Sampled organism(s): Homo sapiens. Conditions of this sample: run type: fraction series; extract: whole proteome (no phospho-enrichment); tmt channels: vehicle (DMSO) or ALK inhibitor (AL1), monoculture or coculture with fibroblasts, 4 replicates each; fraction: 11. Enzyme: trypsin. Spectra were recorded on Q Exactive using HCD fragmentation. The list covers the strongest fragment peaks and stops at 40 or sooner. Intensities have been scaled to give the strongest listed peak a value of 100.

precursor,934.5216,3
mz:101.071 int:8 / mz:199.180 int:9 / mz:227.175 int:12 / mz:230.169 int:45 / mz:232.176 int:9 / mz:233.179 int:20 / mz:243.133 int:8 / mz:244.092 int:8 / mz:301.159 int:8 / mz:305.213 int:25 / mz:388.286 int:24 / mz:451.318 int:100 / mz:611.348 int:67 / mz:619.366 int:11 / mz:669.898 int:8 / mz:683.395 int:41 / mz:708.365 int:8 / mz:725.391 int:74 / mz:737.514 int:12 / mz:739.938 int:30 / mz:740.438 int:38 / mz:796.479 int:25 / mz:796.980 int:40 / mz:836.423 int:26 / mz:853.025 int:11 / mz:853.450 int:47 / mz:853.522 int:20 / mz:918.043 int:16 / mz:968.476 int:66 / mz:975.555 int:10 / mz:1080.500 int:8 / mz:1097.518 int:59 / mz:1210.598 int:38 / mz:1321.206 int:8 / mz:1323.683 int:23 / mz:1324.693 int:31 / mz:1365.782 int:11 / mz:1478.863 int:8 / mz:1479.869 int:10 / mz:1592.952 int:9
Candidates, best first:
1. [+304.2071]-K[+304.2071]LEEEQIILEDQNC[+57.0215]K[+304.2071] | 99%
Mods: a TMTpro tag on the N-terminus, a TMTpro tag on K1, carbamidomethylation on C14 and a TMTpro tag on K15
Molecular formula: C103[13C]21H208N24[15N]6O39S
Theoretical neutral mass: 2800.5462 Da
Mass error: -1.2 ppm
Intensity explained: 85%
Bond coverage: 11 of 14
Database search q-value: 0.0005
Precursor neutral mass: 2800.543 Da
Stretches of unproven order: L2-E5
Ions assigned: imm(Q) 101.071 | internal-II-CO 199.180 | internal-II 227.175 | internal-LE 243.133 | internal-DQ 244.092 | intact tag 305.213 | y1 451.318 | y2 611.348 | b5 2+ 619.366 | b6 2+ 683.395 | y3-NH3 708.365 | y3 725.391 | b1 737.514 | b7 2+ 739.938 | b7 2+ isotope 740.438 | b8 2+ 796.479 | b8 2+ isotope 796.980 | y4-NH3 836.423 | b9 2+ 853.025 | y4 853.450 | b9 2+ isotope 853.522 | y5 968.476 | y6-NH3 1080.500 | y6 1097.518 | y7 1210.598 | y8 1323.683 | y8 isotope 1324.693 | b6 1365.782 | b7 1478.863 | b7 isotope 1479.869